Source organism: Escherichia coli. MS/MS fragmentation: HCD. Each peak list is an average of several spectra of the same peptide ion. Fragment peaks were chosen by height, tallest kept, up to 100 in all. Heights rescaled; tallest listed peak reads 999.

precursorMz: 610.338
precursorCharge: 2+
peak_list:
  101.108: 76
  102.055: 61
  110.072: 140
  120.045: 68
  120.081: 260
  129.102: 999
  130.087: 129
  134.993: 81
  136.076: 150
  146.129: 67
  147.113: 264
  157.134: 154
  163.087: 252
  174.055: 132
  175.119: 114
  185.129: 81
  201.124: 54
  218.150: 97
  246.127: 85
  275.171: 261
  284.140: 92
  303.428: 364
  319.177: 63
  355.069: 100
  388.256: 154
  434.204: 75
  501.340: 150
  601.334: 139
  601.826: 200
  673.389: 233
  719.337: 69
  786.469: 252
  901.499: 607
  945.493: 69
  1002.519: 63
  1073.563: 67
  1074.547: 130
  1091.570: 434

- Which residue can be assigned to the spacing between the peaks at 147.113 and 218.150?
  Here the gap is 71.037, a match for alanine (A) with its residue mass of 71.037.

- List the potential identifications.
  KW[+3.9949]DLGDILGAK - 0.99

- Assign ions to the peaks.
  m/z 101.108: a1
m/z 129.102: y1-H2O
m/z 130.087: y1-NH3
m/z 147.113: y1
m/z 201.124: y2-NH3
m/z 218.150: y2
m/z 275.171: y3
m/z 319.177: b2
m/z 388.256: y4
m/z 434.204: b3
m/z 501.340: y5
m/z 601.334: precursor-H2O²⁺
m/z 601.826: precursor-NH3²⁺
m/z 673.389: y7
m/z 719.337: b6
m/z 786.469: y8
m/z 901.499: y9
m/z 1002.519: b9
m/z 1073.563: b10
m/z 1074.547: y10-NH3
m/z 1091.570: y10

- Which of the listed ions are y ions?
  y1, y2, y3, y4, y5, y7, y8, y9 and y10.

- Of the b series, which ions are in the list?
  b2, b3, b6, b9 and b10.

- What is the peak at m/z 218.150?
  m/z 218.150: y2, the last 2 residues (AK), charge 1+.

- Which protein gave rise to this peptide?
  Lysine--tRNA ligase (lysS, P0A8N3), residues 115 to 125.